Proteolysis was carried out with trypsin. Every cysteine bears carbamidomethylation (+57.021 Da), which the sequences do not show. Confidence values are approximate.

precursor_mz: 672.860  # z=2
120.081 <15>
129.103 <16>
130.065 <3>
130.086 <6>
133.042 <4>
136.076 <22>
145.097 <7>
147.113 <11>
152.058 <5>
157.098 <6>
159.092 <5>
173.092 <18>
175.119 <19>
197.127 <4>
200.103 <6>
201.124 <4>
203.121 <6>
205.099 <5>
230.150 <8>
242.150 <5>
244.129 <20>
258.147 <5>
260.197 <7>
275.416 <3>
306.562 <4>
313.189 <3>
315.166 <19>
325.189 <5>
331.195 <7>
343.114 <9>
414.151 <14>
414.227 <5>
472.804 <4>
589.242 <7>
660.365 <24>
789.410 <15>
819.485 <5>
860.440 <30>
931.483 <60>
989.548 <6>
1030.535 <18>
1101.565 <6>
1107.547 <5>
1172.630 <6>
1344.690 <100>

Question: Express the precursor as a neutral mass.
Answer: In daltons, 1343.705, from (m/z − 1.00728) × 2.

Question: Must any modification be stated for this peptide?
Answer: Yes, it has deamidation on Q8.

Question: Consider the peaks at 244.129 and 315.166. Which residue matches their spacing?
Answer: The residue mass of alanine (A) is 71.037, which matches the gap of 71.037.

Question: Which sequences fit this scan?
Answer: TAAAVAAQ(deam)SGILDR (confident, 99%)

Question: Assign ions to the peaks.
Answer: {"y1": 175.119, "y6": 660.365, "y7": 789.410, "y8": 860.440, "y9": 931.483, "y12": 1172.630, "b2": 173.092, "b3": 244.129, "b4": 315.166, "a2": 145.097, "int. AAV": 242.150, "int. AAAV": 313.189}